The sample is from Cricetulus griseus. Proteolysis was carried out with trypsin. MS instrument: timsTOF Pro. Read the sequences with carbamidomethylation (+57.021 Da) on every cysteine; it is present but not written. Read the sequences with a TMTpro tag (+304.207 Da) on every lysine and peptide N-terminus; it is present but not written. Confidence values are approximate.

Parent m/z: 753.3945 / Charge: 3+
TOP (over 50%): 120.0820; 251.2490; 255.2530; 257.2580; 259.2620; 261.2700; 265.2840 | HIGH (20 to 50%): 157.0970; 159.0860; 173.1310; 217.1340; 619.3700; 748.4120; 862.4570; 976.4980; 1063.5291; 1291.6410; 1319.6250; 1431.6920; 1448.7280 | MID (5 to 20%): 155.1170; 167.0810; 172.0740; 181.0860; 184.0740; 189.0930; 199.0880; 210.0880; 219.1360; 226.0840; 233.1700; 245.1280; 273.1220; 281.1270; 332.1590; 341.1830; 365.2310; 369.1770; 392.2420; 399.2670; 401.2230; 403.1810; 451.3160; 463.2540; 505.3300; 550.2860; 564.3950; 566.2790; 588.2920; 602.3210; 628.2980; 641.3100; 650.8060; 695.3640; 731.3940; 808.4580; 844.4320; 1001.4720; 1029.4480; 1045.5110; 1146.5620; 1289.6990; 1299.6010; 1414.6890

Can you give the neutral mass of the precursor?
Subtract 1.00728 from the m/z and multiply the result by 3: 2257.162 Da.

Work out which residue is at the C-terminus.
Residue: leucine or isoleucine (L/I).

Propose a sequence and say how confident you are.
SLNENNSTGNIFISPFSI
Confidence: high

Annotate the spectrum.
219.1360 y2, 463.2540 y4, 550.2860 y5, 392.2420 b1, 505.3300 b2, 619.3700 b3, 748.4120 b4, 862.4570 b5, 976.4980 b6, 1063.5291 b7, 1448.7280 b11, 731.3940 b4-NH3, 1045.5110 b7-H2O, 1146.5620 b8-H2O, 1431.6920 b11-NH3, 332.1590 int SPF, 120.0820 immonium F

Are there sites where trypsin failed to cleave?
None present.

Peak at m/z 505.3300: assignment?
At m/z 505.3300: b2, corresponding to the first 2 residues (SL), charge 1+.

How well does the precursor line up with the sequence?
Computed m/z 753.3923, giving +2.9 ppm error.

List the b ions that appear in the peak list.
b1, b2, b3, b4, b5, b6, b7 and b11.